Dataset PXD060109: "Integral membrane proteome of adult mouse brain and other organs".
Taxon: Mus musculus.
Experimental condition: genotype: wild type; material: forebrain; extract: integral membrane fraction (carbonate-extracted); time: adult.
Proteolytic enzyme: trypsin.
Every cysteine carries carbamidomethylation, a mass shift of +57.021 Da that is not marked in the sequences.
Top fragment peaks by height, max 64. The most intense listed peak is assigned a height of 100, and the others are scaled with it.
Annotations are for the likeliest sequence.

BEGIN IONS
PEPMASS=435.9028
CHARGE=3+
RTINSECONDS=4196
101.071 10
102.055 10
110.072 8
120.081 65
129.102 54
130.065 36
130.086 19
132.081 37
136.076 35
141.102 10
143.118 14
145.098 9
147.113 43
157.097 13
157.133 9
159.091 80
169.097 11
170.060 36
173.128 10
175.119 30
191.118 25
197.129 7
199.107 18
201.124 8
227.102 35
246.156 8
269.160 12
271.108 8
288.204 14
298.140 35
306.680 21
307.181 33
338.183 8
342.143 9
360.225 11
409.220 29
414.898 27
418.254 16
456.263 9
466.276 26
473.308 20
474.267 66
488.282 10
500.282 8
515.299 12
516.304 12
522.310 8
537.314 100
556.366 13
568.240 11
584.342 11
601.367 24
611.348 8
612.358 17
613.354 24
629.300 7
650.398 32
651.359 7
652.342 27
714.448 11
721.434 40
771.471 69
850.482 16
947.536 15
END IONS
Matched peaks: 147.11 y1 | 466.28 y3 | 537.31 y4 | 269.16 y4 2+ | 650.40 y5 | 721.43 y6 | 850.48 y7 | 947.54 y8 | 474.27 y8 2+ | 129.10 y1-H2O | 130.09 y1-NH3 | 298.14 int APE | 102.06 imm. E | 136.08 imm. Y | 159.09 imm. W
Match: WTAPEAIAYRK
ID confidence: 99%
Calculated monoisotopic mass: 1304.6877 Da
Precursor mass error: -0.9 ppm
Matched intensity: 40%
Bonds covered: 7 of 10
Measured neutral mass: 1304.687 Da
Order not shown by the fragments: W1-A3, Y9-R10